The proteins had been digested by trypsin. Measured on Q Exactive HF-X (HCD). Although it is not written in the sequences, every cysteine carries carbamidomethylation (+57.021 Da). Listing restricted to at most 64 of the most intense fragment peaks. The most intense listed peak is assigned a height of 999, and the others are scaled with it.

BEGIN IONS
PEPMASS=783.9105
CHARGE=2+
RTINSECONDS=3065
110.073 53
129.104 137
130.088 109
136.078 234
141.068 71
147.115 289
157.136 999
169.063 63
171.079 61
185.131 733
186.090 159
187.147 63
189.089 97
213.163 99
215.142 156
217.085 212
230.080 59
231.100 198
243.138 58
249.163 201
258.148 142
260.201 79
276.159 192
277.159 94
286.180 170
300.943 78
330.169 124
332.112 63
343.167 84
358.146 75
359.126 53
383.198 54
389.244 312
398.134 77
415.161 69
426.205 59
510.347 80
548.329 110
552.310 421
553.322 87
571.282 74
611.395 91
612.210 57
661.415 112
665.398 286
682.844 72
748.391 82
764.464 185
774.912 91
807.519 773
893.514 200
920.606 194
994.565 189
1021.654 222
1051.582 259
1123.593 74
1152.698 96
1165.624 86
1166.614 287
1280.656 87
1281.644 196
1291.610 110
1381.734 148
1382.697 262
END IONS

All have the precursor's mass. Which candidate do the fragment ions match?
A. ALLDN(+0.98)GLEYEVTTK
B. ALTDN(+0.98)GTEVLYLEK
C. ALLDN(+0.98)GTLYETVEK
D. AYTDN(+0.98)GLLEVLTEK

Answer: B (ALTDN(+0.98)GTEVLYLEK).

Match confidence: 0.99
Peak labels: 147.115 = y1; 276.159 = y2; 389.244 = y3; 552.310 = y4; 665.398 = y5; 764.464 = y6; 893.514 = y7; 994.565 = y8; 1051.582 = y9; 1166.614 = y10; 1281.644 = y11; 1382.697 = y12; 748.391 = y13²⁺; 185.131 = b2; 286.180 = b3; 129.104 = y1-H2O; 130.088 = y1-NH3; 258.148 = y2-H2O; 682.844 = y12-H2O²⁺; 383.198 = b4-H2O; 157.136 = a2; 187.147 = LT-CO internal; 189.089 = TD-CO internal; 213.163 = VL internal; 215.142 = LT internal; 217.085 = TD internal; 231.100 = TE internal; 243.138 = LE internal; 249.163 = LY-CO internal; 277.159 = LY internal; 330.169 = LTD internal; 332.112 = TDN(+0.98) internal; 136.078 = immonium Y